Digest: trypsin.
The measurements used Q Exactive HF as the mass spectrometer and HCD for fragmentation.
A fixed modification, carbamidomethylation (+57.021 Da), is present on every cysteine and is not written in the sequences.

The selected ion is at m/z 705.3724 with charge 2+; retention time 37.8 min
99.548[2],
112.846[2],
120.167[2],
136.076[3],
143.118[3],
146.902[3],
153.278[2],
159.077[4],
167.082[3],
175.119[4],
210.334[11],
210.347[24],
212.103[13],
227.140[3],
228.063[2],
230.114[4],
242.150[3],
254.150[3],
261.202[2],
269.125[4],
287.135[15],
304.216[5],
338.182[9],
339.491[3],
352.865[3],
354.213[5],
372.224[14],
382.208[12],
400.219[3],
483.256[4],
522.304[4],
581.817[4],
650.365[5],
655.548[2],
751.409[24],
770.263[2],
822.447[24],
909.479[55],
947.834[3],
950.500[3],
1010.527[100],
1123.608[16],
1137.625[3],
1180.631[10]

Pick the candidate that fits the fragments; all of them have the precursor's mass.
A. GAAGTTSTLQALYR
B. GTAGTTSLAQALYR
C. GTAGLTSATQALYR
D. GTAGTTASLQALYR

Final answer: C, GTAGLTSATQALYR. Compare the matched b and y ions: 4 for A, 9 for B, 14 for C and 9 for D.

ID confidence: 99%
Ion assignments:
immonium Y: 136.076
b2: 159.077
y1: 175.119
b3-H2O: 212.103
b3: 230.114
int. AGL: 242.150
b4-H2O: 269.125
b4: 287.135
y2: 338.182
a5: 372.224
b5-H2O: 382.208
b5: 400.219
b6-H2O: 483.256
y4: 522.304
y11-H2O(2+): 581.817
y5: 650.365
y6: 751.409
y7: 822.447
y8: 909.479
y9: 1010.527
y10: 1123.608
y11: 1180.631